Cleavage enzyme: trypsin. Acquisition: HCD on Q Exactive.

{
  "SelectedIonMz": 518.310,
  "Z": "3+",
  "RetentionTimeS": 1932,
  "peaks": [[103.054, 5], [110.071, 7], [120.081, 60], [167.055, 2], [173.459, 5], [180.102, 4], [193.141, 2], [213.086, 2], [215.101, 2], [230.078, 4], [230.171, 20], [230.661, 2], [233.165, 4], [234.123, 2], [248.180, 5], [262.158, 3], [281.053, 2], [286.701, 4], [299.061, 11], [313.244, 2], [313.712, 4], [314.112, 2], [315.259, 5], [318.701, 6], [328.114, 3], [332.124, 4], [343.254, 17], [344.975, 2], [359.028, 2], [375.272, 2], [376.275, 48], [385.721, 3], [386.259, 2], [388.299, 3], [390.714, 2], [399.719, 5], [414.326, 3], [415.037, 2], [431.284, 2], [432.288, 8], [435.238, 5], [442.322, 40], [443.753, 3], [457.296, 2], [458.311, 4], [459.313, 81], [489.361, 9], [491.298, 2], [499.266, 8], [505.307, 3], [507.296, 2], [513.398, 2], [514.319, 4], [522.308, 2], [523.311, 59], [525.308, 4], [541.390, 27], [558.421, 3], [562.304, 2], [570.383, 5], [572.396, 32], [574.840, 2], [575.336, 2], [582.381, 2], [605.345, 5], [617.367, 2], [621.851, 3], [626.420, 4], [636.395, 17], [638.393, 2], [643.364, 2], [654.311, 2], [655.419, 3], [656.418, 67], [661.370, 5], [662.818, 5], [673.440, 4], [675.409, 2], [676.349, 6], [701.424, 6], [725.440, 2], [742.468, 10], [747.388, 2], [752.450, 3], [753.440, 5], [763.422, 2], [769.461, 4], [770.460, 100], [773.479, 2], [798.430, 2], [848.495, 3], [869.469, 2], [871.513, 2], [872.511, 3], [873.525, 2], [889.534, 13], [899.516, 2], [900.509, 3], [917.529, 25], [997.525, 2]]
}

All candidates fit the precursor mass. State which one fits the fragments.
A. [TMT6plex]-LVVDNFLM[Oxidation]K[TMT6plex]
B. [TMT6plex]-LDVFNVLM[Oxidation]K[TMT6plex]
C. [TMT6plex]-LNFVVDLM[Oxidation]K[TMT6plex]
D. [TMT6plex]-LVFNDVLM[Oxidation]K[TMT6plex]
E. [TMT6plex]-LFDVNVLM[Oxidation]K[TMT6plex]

Best fit: A
For the b and y ions, the match counts are 11 for A, 7 for B, 8 for C, 8 for D and 8 for E.

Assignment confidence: 0.99
Peaks accounted for: 120.08 -> Imm-F, 215.10 -> int(VD), 230.08 -> int(DN), 230.17 -> cleaved tag, 262.16 -> y2++, 286.70 -> y3-CH4SO++, 315.26 -> a1, 318.70 -> y3++, 343.25 -> b1, 376.28 -> y1, 414.33 -> a2, 442.32 -> b2, 459.31 -> y2-CH4SO, 513.40 -> a3, 523.31 -> y2, 541.39 -> b3, 572.40 -> y3-CH4SO, 636.40 -> y3, 656.42 -> b4, 742.47 -> a5, 752.45 -> b5-H2O, 753.44 -> b5-NH3, 770.46 -> b5, 889.53 -> a6, 899.52 -> b6-H2O, 900.51 -> b6-NH3, 917.53 -> b6